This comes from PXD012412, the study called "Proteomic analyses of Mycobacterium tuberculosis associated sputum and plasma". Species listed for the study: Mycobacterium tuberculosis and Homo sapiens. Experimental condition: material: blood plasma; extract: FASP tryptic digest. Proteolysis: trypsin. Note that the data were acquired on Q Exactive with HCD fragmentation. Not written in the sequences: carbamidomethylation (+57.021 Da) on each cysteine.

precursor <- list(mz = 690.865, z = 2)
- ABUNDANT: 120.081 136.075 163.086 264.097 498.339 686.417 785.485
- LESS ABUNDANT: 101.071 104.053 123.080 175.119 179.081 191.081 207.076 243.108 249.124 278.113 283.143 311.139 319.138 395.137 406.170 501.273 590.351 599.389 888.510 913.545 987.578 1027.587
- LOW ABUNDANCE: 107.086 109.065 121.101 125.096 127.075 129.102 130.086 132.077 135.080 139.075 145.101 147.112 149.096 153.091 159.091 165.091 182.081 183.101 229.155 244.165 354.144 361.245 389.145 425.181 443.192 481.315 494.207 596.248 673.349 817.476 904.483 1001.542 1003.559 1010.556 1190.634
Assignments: 101.071 = Q immonium, 120.081 = F immonium, 136.075 = Y immonium, 163.086 = a1, 175.119 = y1, 191.081 = b1, 243.108 = int. NQ, 278.113 = int. YN, 354.144 = b2, 406.170 = int. YNQ, 481.315 = y4-17, 498.339 = y4, 596.248 = b4, 599.389 = y5, 686.417 = y6, 785.485 = y7, 913.545 = y8, 1010.556 = y9-17, 1027.587 = y9
Interpretation: [+43.0058]-FYNQVSTPLLR, probability 0.90
PTMs: carbamylation on the N-terminus; Elemental formula: C63H97N17O18; Bonds covered: 8 of 10; Protein: Inter-alpha-trypsin inhibitor heavy chain H2 (ITIH2, P19823); Taxon: Homo sapiens; Observed mass: 1379.715 Da